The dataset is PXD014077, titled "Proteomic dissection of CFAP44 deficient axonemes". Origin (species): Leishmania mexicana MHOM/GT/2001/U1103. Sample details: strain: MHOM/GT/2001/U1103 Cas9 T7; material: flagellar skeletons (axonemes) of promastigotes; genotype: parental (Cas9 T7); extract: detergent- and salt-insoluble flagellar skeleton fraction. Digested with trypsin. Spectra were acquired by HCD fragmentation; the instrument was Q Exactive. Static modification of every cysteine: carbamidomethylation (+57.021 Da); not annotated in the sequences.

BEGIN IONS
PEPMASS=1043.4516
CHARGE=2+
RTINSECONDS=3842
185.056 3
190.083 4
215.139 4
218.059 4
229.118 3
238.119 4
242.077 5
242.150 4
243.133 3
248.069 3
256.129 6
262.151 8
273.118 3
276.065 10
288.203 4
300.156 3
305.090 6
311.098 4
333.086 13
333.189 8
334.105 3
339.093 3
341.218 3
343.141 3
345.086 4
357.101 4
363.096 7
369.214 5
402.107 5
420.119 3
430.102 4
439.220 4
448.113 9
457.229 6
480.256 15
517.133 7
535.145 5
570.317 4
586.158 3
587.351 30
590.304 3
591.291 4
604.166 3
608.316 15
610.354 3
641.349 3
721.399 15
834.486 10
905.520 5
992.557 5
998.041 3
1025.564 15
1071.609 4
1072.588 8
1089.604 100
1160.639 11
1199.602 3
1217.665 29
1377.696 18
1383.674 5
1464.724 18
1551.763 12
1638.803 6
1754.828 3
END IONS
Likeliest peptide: N(+0.98)GCDSSSCGAPSALLQFASR (prob. 0.98)
Mods: deamidation on N1
Formula: C83H132N26O33S2
Monoisotopic mass: 2084.8892 Da
Precursor error: -0.2 ppm
Matched intensity: 74%
Backbone bonds with an ion: 16 of 19
Order not fixed by the main ion series: N1-C3, S19-R20
Explained peaks: 218.06 int(GC), 238.12 int(APS-H2O), 242.15 int(LQ), 248.07 int(SC), 256.13 int(APS), 262.15 y2, 276.07 int(CD), 305.09 a3, 333.09 b3, 333.19 y3, 345.09 int(CDS-H2O), 363.10 int(CDS), 369.21 int(PSAL), 420.12 a4, 430.10 b4-H2O, 448.11 b4, 480.26 y4, 517.13 b5-H2O, 535.15 b5, 590.30 y5-H2O, 591.29 y5-NH3, 604.17 b6-H2O, 608.32 y5, 610.35 int(PSALLQ), 721.40 y6, 834.49 y7, 905.52 y8, 992.56 y9, 1072.59 y10-NH3, 1089.60 y10, 1160.64 y11, 1217.67 y12, 1377.70 y13, 1464.72 y14, 1551.76 y15, 1638.80 y16